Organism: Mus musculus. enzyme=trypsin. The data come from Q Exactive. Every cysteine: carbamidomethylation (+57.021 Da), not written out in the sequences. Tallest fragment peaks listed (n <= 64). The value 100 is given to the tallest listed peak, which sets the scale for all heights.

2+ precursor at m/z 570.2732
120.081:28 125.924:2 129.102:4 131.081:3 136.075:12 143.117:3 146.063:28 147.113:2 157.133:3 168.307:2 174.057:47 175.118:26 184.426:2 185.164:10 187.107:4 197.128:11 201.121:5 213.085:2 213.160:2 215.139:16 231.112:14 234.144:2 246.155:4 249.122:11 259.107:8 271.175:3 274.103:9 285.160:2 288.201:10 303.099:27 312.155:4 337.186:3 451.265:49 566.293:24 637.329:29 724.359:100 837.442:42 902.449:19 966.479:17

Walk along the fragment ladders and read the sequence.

Given a precursor m/z of 570.2732 and a charge of 2+, the neutral mass equals 1138.532 Da.

Start at 19.018 (water plus a proton) and follow the y series from the C-terminus:
y1 175.118: +156.100 = R
y2 288.201: +113.083 = L/I
y3 451.265: +163.064 = Y
y4 566.293: +115.028 = D
y5 637.329: +71.036 = A
y6 724.359: +87.030 = S
y7 837.442: +113.083 = L/I
y8 966.479: +129.037 = E
What is left from the last y ion to MH+: 173.06 = M with the terminal +42.01

b ladder (N-terminus first), start = proton (1.007):
b1 174.057: +173.050 = M with the terminal +42.01
b2 303.099: +129.042 = E

It matches [Acetyl]-MELSADYLR, which is 1138.533 Da by calculation. Caveat: nothing in these steps tells L from I.

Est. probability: 99%
Labelled peaks: 175.118 is y1 +R, 288.201 is y2 +L, 451.265 is y3 +Y, 566.293 is y4 +D, 637.329 is y5 +A, 724.359 is y6 +S, 837.442 is y7 +L, 966.479 is y8 +E, 174.057 is b1 +[Acetyl]-M, 303.099 is b2 +E, 271.175 is y2-NH3, 146.063 is a1, 201.121 is int. LS, 274.103 is int. SAD, 136.075 is imm(Y)